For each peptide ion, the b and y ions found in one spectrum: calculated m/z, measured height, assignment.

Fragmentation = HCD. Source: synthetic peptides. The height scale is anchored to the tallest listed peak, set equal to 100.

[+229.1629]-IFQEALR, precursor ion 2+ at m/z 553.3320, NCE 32
- moz=175.119 ab=100 ion=y1
- moz=288.203 ab=4 ion=y2
- moz=343.254 ab=44 ion=b1
- moz=359.240 ab=52 ion=y3
- moz=488.283 ab=6 ion=y4
- moz=490.323 ab=18 ion=b2
- moz=616.341 ab=12 ion=y5
- moz=618.381 ab=27 ion=b3
- moz=747.424 ab=81 ion=b4
- moz=763.410 ab=67 ion=y6
- moz=818.461 ab=98 ion=b5
- moz=931.545 ab=55 ion=b6

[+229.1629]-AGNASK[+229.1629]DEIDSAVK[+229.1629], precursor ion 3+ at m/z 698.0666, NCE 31
- moz=376.276 ab=14 ion=y1
- moz=551.816 ab=57 ion=b7^2
- moz=616.338 ab=29 ion=b8^2
- moz=633.413 ab=43 ion=y4
- moz=672.880 ab=14 ion=b9^2
- moz=730.393 ab=100 ion=b10^2
- moz=858.962 ab=14 ion=b13^2
- moz=896.496 ab=29 ion=y13^2
- moz=990.567 ab=14 ion=y7

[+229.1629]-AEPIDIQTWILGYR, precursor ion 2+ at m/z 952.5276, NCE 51
- moz=175.119 ab=47 ion=y1
- moz=301.207 ab=100 ion=b1
- moz=338.182 ab=6 ion=y2
- moz=395.204 ab=10 ion=y3
- moz=430.250 ab=86 ion=b2
- moz=508.288 ab=7 ion=y4
- moz=527.303 ab=26 ion=b3
- moz=621.372 ab=3 ion=y5
- moz=640.387 ab=13 ion=b4
- moz=755.414 ab=99 ion=b5
- moz=807.451 ab=3 ion=y6
- moz=868.498 ab=8 ion=b6
- moz=908.499 ab=1 ion=y7
- moz=996.556 ab=3 ion=b7
- moz=1149.641 ab=3 ion=y9

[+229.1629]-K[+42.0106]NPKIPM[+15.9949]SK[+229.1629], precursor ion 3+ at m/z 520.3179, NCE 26
- moz=354.202 ab=85 ion=y4^2
- moz=370.237 ab=65 ion=b4^2
- moz=376.276 ab=10 ion=y1
- moz=410.744 ab=3 ion=y5^2
- moz=426.779 ab=96 ion=b5^2
- moz=463.308 ab=8 ion=y2
- moz=475.305 ab=2 ion=b6^2
- moz=514.319 ab=5 ion=b2
- moz=548.823 ab=2 ion=b7^2
- moz=580.339 ab=2 ion=y8^2
- moz=610.343 ab=4 ion=y3
- moz=707.396 ab=100 ion=y4
- moz=739.466 ab=4 ion=b4
- moz=820.480 ab=3 ion=y5
- moz=852.550 ab=18 ion=b5